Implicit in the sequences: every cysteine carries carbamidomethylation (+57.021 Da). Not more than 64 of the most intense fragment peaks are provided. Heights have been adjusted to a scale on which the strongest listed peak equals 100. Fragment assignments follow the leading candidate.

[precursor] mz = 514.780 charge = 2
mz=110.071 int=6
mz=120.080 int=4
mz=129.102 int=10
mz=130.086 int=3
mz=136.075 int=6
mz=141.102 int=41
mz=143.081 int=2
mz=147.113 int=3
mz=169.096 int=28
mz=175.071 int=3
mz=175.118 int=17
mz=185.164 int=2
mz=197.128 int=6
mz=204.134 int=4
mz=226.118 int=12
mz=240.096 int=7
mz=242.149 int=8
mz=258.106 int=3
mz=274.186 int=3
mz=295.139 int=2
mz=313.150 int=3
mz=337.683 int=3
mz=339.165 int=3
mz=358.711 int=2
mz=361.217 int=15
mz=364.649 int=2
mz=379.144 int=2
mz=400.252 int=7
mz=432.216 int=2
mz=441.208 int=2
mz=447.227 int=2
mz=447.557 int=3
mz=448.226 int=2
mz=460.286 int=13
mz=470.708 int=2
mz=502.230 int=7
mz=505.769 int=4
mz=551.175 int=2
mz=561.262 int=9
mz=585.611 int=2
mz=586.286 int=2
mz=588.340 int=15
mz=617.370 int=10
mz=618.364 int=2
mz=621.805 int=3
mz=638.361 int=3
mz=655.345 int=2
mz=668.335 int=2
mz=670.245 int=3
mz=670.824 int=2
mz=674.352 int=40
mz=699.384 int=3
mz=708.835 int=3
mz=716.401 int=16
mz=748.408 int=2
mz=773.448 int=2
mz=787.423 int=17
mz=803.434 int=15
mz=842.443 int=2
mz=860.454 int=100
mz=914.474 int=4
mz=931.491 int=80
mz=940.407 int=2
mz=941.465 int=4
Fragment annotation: 141.102: a_2, 169.096: b_2, 175.118: y_1, 226.118: b_3, 274.186: y_2, 295.139: b_4-18, 313.150: b_4, 361.217: y_3, 441.208: b_5, 460.286: y_4, 505.769: precursor-18^2+, 588.340: y_5, 668.335: b_7, 716.401: y_6, 803.434: y_7, 842.443: y_8-18, 860.454: y_8, 931.491: y_9
Matches:
* PAGSQQVSVR - 90%
Formula: C42H73N15O15
Matched intensity: 63%
Protein match: Starch-binding domain-containing protein 1 (STBD1, O95210)
Residues: 258-267
Order not fixed by the main ion series: none

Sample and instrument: The material is from Homo sapiens. For these spectra the fragmentation method was HCD.